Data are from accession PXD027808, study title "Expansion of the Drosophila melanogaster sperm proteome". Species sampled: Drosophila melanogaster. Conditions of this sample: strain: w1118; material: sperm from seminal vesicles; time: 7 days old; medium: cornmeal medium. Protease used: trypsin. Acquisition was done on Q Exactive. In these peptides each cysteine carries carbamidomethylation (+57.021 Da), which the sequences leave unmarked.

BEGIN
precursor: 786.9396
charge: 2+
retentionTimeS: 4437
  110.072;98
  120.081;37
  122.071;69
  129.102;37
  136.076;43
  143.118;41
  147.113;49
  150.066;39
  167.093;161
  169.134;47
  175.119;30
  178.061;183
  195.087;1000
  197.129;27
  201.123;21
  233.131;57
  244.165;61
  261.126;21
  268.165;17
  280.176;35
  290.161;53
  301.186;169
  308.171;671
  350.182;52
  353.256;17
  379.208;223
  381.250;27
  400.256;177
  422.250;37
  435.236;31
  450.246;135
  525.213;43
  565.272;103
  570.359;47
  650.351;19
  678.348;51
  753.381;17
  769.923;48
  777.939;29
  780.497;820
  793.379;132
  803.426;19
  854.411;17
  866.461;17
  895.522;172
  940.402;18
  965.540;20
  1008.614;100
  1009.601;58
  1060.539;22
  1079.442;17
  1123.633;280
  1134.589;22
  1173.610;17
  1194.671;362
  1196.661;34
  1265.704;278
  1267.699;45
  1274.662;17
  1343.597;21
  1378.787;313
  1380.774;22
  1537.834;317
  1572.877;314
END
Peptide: GHLAADLDPLGIVGPK
Reliability: confident, 99%
Other candidates: -
Mods: none; Chemical formula: C71H117N19O21; Calculated monoisotopic mass: 1571.8671 Da; Intensity explained: 79%; Bonds covered: 13 of 15; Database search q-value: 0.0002; Source protein: 2-oxoglutarate dehydrogenase, mitochondrial (Ogdh2, Q95T35); Order not fixed by the main ion series: G1-H2, P9-L10
Labelled peaks:
147.113: y1
244.165: y2
301.186: y3
400.256: y4
570.359: y6
780.497: y8
895.522: y9
1008.614: y10
1123.633: y11
1194.671: y12
1265.704: y13
1378.787: y14
195.087: b2
308.171: b3
379.208: b4
450.246: b5
565.272: b6
793.379: b8
1060.539: b11
129.102: y1-H2O
290.161: b3-H2O
167.093: a2
280.176: a3
422.250: a5
777.939: precursor-H2O 2+
1572.877: precursor
268.165: internal PLG
381.250: internal PLGI
110.072: immonium H